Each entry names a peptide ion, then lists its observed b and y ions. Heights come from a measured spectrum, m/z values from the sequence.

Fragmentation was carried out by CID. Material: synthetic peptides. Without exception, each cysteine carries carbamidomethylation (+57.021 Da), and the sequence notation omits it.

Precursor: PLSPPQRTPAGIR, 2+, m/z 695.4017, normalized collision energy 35
211.144 (52) b_2 | 288.203 (16) y_2 | 298.176 (139) b_3 | 345.224 (38) y_3 | 395.229 (36) b_4
416.262 (25) y_4 | 439.248 (41) b_8^2 | 449.764 (19) y_8^2 | 492.282 (49) b_5 | 498.291 (39) y_9^2
513.314 (262) y_5 | 523.293 (50) b_10^2 | 546.817 (999) y_10^2 | 551.804 (59) b_11^2 | 590.333 (361) y_11^2
608.346 (67) b_12^2 | 614.362 (206) y_6 | 620.340 (44) b_6 | 646.875 (136) y_12^2 | 770.463 (34) y_7
776.441 (133) b_7 | 877.489 (158) b_8 | 898.522 (4) y_8 | 974.542 (9) b_9 | 995.574 (28) y_9
1045.579 (76) b_10 | 1092.627 (43) y_10 | 1102.600 (87) b_11 | 1179.659 (20) y_11 | 1215.684 (565) b_12
1292.743 (3) y_12

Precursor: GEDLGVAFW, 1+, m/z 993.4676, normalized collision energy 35
302.098 (10) b_3 | 352.166 (27) y_2 | 415.182 (7) b_4 | 423.203 (13) y_3 | 472.204 (25) b_5
522.271 (32) y_4 | 571.272 (200) b_6 | 579.293 (47) y_5 | 642.309 (387) b_7 | 692.377 (48) y_6
789.378 (999) b_8 | 807.404 (41) y_7 | 936.446 (2) y_8

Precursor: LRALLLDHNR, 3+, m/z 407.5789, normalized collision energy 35
145.085 (1) y_2^2 | 171.118 (2) b_3^2 | 175.119 (74) y_1 | 213.614 (664) y_3^2 | 270.192 (292) b_2
271.128 (275) y_4^2 | 284.202 (38) b_5^2 | 289.162 (286) y_2 | 327.670 (311) y_5^2 | 340.745 (20) b_6^2
341.230 (48) b_3 | 384.212 (100) y_6^2 | 398.258 (14) b_7^2 | 426.221 (591) y_3 | 440.754 (14) y_7^2
454.314 (406) b_4 | 466.787 (154) b_8^2 | 476.272 (75) y_8^2 | 523.809 (106) b_9^2 | 541.248 (871) y_4
554.323 (13) y_9^2 | 567.398 (999) b_5 | 654.332 (211) y_5 | 680.482 (148) b_6 | 767.416 (15) y_6
795.509 (303) b_7 | 880.500 (2) y_7 | 951.537 (1) y_8